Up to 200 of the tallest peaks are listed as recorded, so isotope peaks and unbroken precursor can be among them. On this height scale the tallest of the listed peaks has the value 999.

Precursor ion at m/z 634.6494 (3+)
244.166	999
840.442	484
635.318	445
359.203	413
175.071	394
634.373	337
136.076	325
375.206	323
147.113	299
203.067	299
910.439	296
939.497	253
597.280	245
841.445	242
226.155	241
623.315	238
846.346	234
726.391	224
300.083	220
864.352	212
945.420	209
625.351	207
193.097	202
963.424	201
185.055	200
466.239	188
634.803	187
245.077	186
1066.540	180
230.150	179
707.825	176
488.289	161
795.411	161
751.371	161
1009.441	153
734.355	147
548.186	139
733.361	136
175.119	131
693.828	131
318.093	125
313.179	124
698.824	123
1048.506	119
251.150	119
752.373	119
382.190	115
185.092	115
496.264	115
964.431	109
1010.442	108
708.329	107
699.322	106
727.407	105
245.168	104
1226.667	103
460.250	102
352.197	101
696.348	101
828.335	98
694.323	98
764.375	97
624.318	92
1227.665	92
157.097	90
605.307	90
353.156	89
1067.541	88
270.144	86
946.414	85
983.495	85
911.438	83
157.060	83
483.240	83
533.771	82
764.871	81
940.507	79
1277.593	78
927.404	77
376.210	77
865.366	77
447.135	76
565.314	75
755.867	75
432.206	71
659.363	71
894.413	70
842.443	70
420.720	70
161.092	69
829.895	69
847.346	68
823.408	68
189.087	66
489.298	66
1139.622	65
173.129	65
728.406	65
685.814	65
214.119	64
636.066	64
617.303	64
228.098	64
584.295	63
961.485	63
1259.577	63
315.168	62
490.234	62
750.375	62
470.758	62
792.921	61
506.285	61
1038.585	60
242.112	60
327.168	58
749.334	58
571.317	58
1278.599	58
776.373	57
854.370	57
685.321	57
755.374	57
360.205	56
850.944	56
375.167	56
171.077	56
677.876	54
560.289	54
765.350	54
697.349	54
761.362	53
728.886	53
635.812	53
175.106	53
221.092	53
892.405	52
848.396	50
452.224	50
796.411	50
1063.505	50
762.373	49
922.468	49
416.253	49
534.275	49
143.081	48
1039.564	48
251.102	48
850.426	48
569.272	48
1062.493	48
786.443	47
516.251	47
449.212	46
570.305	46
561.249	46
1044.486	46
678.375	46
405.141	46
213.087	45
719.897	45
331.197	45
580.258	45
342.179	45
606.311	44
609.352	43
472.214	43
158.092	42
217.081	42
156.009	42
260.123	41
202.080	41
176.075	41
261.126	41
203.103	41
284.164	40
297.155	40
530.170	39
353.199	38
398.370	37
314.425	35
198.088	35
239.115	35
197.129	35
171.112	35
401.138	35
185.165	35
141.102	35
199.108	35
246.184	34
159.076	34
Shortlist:
1. DSDETKSTVVNTHLMPK, probability 99%
PTMs: none
Molecular formula: C79H132N22O30S
Backbone bonds with an ion: 15 of 16
Order not fixed by the main ion series: D1-S2
Peaks accounted for: 147.11 -> y1, 161.09 -> internal ST-CO, 171.08 -> internal ST-H2O, 175.07 -> a2, 176.08 -> a2 M+1, 185.06 -> b2-H2O, 189.09 -> internal ST, 203.07 -> b2, 214.12 -> internal VN, 217.08 -> internal DE-CO, 226.16 -> y2-H2O, 230.15 -> internal TK, 239.12 -> internal TH, 244.17 -> y2, 245.08 -> internal DE, 245.17 -> y2 M+1, 251.15 -> internal HL, 297.16 -> internal VNT-H2O, 300.08 -> b3-H2O, 313.18 -> y5^2, 315.17 -> internal VNT, 318.09 -> b3, 352.20 -> internal THL, 353.16 -> internal NTH, 353.20 -> internal THL M+1, 375.21 -> y3, 376.21 -> y3 M+1, 382.19 -> internal HLM, 416.25 -> internal KSTV, 420.72 -> y7^2, 447.14 -> b4, 452.22 -> internal VNTH, 466.24 -> internal NTHL, 483.24 -> internal THLM, 488.29 -> y4, 530.17 -> b5-H2O, 548.19 -> b5, 570.31 -> y10^2, 580.26 -> b11-NH3^2, 605.31 -> y11-NH3^2, 625.35 -> y5, 677.88 -> y12^2, 678.38 -> y12^2 M+1, 698.82 -> b13-H2O^2, 699.32 -> b13-H2O^2 M+1, 707.83 -> b13^2, 708.33 -> b13^2 M+1, 719.90 -> y13-NH3^2, 726.39 -> y6, 755.37 -> b14-H2O^2, 755.87 -> b14-NH3^2, 764.38 -> b14^2, 764.87 -> b14^2 M+1, 792.92 -> y14^2, 823.41 -> y7-NH3, 829.90 -> b15^2, 840.44 -> y7, 841.45 -> y7 M+1, 842.44 -> y7 M+2, 846.35 -> b8-H2O, 847.35 -> b8-H2O M+1, 850.43 -> y15^2, 864.35 -> b8, 922.47 -> y8-NH3, 939.50 -> y8, 940.51 -> y8 M+1, 945.42 -> b9-H2O, 946.41 -> b9-H2O M+1, 963.42 -> b9, 964.43 -> b9 M+1, 1038.59 -> y9, 1044.49 -> b10-H2O, 1062.49 -> b10, 1063.51 -> b10 M+1, 1139.62 -> y10, 1226.67 -> y11, 1227.67 -> y11 M+1, 1259.58 -> b12-H2O, 1277.59 -> b12, 1278.60 -> b12 M+1

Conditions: organism=Arabidopsis thaliana. Conditions of this sample: material: seedlings; time: 8 days growth, 6 h biotin labelling; medium: liquid medium; extract: streptavidin-purified biotinylated proteins, on-bead trypsin digest. Proteolysis was carried out with trypsin. The peptides were measured on Q Exactive Plus.